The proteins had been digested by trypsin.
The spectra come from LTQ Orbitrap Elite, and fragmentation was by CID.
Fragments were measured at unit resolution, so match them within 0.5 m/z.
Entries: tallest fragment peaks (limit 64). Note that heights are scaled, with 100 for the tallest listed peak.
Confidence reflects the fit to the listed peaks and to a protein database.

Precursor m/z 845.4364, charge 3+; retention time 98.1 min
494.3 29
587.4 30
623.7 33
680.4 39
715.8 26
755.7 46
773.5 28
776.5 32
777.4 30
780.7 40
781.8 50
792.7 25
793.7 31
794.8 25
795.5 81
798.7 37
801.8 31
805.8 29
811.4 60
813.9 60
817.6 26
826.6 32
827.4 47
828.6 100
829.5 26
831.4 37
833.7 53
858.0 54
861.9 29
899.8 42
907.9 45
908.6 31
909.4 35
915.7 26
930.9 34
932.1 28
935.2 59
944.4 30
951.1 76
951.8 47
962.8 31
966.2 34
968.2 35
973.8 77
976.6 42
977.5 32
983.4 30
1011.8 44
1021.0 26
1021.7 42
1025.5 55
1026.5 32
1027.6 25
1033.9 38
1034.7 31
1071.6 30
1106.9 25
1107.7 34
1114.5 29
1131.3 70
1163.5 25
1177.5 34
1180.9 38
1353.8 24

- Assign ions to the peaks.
  494.3 y4; 680.4 y6; 755.7 y14²⁺; 795.5 y7; 813.9 b16²⁺; 861.9 b17-H2O²⁺ or b17-NH3²⁺; 976.6 y18²⁺; 1021.0 b20²⁺; 1025.5 b10; 1026.5 b10 M+1; 1071.6 b21²⁺; 1106.9 b22²⁺; 1163.5 y11-H2O; 1180.9 b23²⁺; 1353.8 b13

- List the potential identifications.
  GLALLDEELAKLSGDTLDGETAFR, probability 0.99

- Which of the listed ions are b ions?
  b10, b13, b16, b20, b21, b22 and b23.

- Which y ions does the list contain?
  y4, y6, y7, y14 and y18.

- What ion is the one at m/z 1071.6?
  Ion: b21²⁺. m/z: 1071.6. Corresponds to the first 21 residues (GLALLDEELAKLSGDTLDGET), charge 2+.